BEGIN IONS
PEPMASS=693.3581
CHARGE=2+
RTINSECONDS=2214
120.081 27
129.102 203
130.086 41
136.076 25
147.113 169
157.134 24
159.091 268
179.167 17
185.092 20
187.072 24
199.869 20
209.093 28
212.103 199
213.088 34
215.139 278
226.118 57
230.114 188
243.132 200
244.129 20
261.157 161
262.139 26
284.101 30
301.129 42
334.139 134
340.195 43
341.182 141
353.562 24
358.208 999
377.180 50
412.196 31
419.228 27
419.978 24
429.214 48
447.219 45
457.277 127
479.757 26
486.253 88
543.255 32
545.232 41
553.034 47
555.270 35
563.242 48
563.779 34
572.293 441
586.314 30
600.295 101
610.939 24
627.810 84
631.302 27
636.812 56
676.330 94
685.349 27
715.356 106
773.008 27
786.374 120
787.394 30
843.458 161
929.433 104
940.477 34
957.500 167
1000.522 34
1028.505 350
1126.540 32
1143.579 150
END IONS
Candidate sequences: {"LEWNKEEVPNK": 0.99}
Calculated mass: 1384.6987 Da; Error: +2.1 ppm; Cleavages seen: 10 of 10; Source protein: Outer dynein arm-docking complex subunit 4 (ODAD4, Q96NG3); Residues: 305-315; Neutral mass: 1384.702 Da
Ions assigned:
358.208,y3
572.293,y9++
1028.505,b8
215.139,a2
159.091,immonium W
129.102,y1-H2O
243.132,b2
212.103,internal-PN
147.113,y1
957.500,y8
843.458,y7
261.157,y2
1143.579,y9
341.182,y3-NH3
457.277,y4
715.356,y6
929.433,b7
486.253,internal-KEEV
627.810,y10-H2O++
636.812,y10++
429.214,b3
340.195,y3-H2O
301.129,internal-WN
130.086,y1-NH3
940.477,y8-NH3
563.779,y9-NH3++
543.255,b4
586.314,y5
244.129,y2-NH3

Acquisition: The sample is from Homo sapiens. Tandem mass spectra were obtained by HCD.